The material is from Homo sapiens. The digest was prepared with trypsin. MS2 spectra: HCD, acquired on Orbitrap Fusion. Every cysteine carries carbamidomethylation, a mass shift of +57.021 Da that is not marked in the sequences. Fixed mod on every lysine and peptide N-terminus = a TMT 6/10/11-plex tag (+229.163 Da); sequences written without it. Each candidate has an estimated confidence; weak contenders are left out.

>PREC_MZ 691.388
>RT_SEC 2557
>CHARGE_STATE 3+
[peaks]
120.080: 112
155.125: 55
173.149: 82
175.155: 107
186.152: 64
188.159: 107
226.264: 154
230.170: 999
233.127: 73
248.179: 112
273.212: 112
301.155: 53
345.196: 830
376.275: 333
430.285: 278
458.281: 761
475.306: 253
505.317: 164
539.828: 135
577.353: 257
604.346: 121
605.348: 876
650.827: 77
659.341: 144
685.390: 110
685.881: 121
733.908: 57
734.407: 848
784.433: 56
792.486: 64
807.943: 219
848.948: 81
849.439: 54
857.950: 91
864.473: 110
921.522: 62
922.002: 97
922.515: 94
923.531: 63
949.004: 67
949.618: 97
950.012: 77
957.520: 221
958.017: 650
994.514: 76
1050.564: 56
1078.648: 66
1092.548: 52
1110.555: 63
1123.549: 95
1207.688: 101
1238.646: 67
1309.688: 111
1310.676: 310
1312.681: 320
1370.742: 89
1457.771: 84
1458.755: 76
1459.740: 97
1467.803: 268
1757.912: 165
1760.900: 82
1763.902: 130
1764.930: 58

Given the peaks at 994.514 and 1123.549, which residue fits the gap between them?
Taking the difference yields 129.035, in agreement with glutamate (E), residue mass 129.043.

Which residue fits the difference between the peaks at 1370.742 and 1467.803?
The gap equals 97.061 and corresponds to proline (P), which has a residue mass of 97.053.

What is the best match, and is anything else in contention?
DLFPYEESKEK
Probability correct: 99%
Runners-up: none

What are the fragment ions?
120.080 is Imm-F | 230.170 is cleaved tag | 345.196 is b1 | 376.275 is y1 | 430.285 is a2 | 458.281 is b2 | 475.306 is y4 2+ | 505.317 is y2 | 539.828 is y5 2+ | 577.353 is a3 | 604.346 is y6 2+ | 605.348 is b3 | 685.390 is prec-H2O 3+ | 685.881 is y7 2+ | 734.407 is y8 2+ | 784.433 is b9 2+ | 807.943 is y9 2+ | 848.948 is b10 2+ | 864.473 is y10 2+ | 949.618 is y4 | 994.514 is b6 | 1078.648 is y5 | 1123.549 is b7 | 1207.688 is y6 | 1370.742 is y7 | 1467.803 is y8

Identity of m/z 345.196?
The ion at m/z 345.196 is b1, corresponding to the first residue (D), charge 1+.

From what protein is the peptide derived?
Hepatoma-derived growth factor (HDGF, P51858), residues 62 to 72.

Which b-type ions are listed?
b1, b2, b3, b6, b7, b9 and b10.

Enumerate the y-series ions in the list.
y1, y2, y4, y5, y6, y7, y8, y9 and y10.